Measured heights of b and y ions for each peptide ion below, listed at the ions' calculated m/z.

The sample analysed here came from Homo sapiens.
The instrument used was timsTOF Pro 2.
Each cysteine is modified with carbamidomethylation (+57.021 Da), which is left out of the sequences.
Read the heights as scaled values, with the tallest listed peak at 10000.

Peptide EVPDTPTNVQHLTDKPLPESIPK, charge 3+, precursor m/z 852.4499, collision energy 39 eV
productMz 357.250; rel 5527; label y3
productMz 542.246; rel 3665; label b5
productMz 670.377; rel 6089; label y6
productMz 774.370; rel 5278; label b14^2
productMz 851.480; rel 8696; label y15^2
productMz 880.514; rel 6831; label y8
productMz 1007.552; rel 5405; label y18^2
productMz 1058.076; rel 3789; label y19^2
productMz 1115.589; rel 5156; label y20^2
productMz 1164.116; rel 621; label y21^2
productMz 1224.683; rel 10000; label y11
productMz 1337.767; rel 3540; label y12
productMz 1474.826; rel 2299; label y13

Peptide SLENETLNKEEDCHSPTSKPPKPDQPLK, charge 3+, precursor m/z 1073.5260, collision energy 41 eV
productMz 357.250; rel 8818; label y3
productMz 573.251; rel 3979; label b5
productMz 697.388; rel 6021; label y6
productMz 716.912; rel 10000; label y13^2
productMz 1019.588; rel 7529; label y9
productMz 1095.528; rel 9141; label y19^2
productMz 1402.633; rel 5483; label b12
productMz 1432.816; rel 5913; label y13

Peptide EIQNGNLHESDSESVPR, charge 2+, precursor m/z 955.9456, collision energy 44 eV
productMz 272.172; rel 10000; label y2
productMz 656.300; rel 1781; label b6
productMz 674.347; rel 5137; label y6
productMz 876.406; rel 1849; label y8
productMz 1142.507; rel 3835; label y10

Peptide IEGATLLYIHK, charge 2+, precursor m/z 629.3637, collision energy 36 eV
productMz 284.172; rel 10000; label y2
productMz 560.319; rel 8940; label y4
productMz 585.324; rel 7485; label b6
productMz 673.403; rel 8213; label y5
productMz 786.487; rel 7217; label y6
productMz 887.535; rel 8477; label y7
productMz 1015.594; rel 3511; label y9
productMz 1144.636; rel 5962; label y10

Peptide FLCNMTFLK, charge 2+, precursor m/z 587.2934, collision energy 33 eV
productMz 261.160; rel 4836; label b2
productMz 407.265; rel 3999; label y3
productMz 508.313; rel 4419; label y4
productMz 639.353; rel 5767; label y5
productMz 666.274; rel 7812; label b5
productMz 753.396; rel 10000; label y6
productMz 767.321; rel 1024; label b6
productMz 913.427; rel 9395; label y7
productMz 914.390; rel 4883; label b7
productMz 1026.511; rel 3999; label y8

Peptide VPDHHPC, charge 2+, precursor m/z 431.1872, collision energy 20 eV
productMz 276.101; rel 8042; label y2
productMz 413.160; rel 2427; label y3
productMz 449.214; rel 4824; label b4
productMz 550.219; rel 3831; label y4
productMz 586.273; rel 3245; label b5
productMz 665.246; rel 10000; label y5
productMz 762.299; rel 3860; label y6

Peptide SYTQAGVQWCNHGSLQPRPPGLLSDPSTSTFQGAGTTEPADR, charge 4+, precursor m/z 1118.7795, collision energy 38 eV
productMz 458.236; rel 3872; label y4
productMz 587.278; rel 3613; label y5
productMz 688.326; rel 4387; label y6
productMz 846.395; rel 3354; label y8
productMz 917.432; rel 3484; label y9
productMz 974.454; rel 10000; label y10
productMz 1161.545; rel 5483; label b21^2
productMz 1279.628; rel 4258; label y25^2
productMz 1350.628; rel 2000; label y13
productMz 1520.752; rel 5679; label y30^2

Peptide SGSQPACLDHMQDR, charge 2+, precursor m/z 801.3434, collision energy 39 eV
productMz 418.204; rel 3438; label y3
productMz 686.304; rel 6484; label y5
productMz 801.331; rel 10000; label y6
productMz 801.356; rel 3906; label b8
productMz 914.415; rel 2109; label y7
productMz 916.383; rel 2656; label b9
productMz 1145.483; rel 430; label y9
productMz 1242.535; rel 1172; label y10
productMz 1370.594; rel 1562; label y11
productMz 1457.626; rel 6445; label y12

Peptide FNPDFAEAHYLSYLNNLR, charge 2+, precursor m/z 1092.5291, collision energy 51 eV
productMz 262.119; rel 6333; label b2
productMz 474.198; rel 4604; label b4
productMz 516.289; rel 6401; label y4
productMz 629.373; rel 4531; label y5
productMz 792.436; rel 10000; label y6
productMz 821.346; rel 8345; label b7
productMz 879.468; rel 4246; label y7
productMz 892.384; rel 3669; label b8
productMz 992.552; rel 4460; label y8
productMz 1029.443; rel 6401; label b9
productMz 1155.616; rel 6621; label y9
productMz 1192.506; rel 4028; label b10
productMz 1363.712; rel 5898; label y11
productMz 1563.791; rel 3884; label y13

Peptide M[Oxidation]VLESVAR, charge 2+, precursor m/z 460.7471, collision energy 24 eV
productMz 345.224; rel 1141; label y3
productMz 360.195; rel 1177; label b3
productMz 432.257; rel 3293; label y4
productMz 489.238; rel 1342; label b4
productMz 561.299; rel 10000; label y5
productMz 675.338; rel 671; label b6